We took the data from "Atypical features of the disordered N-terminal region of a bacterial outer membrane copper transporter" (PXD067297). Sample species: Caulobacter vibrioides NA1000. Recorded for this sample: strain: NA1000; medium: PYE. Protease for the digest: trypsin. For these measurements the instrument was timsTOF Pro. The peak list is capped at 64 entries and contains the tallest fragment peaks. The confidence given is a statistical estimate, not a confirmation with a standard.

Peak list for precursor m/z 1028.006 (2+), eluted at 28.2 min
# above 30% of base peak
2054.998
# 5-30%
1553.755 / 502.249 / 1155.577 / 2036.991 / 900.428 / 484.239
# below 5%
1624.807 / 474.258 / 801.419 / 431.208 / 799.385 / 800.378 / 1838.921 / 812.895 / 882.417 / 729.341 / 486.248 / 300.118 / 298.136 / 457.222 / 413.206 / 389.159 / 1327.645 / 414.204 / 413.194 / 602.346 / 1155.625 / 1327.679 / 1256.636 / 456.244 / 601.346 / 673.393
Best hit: TDTIAPEATPEGAEAGQAGIR
Confidence: fairly high, 90%
Other possibilities: none found
Calculated mass: 2053.9916 Da | Intensity explained: 88% | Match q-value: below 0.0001 | Protein match: Protein-export protein SecB (secB, B8GW20) | Location: 2-22 | Species: Caulobacter vibrioides | Measured neutral mass: 2053.997 Da
Ion assignments: 300.118 b3-H2O, 413.206 b4-H2O, 431.208 b4, 456.244 y10-H2O²⁺, 474.258 a5, 484.239 b5-H2O, 502.249 b5, 601.346 y6, 799.385 b8, 801.419 y8, 812.895 y17²⁺, 882.417 b9-H2O, 900.428 b9, 1155.577 y12, 1256.636 y13, 1327.645 y14, 1553.755 y16, 1624.807 y17, 1838.921 y19, 2054.998 parent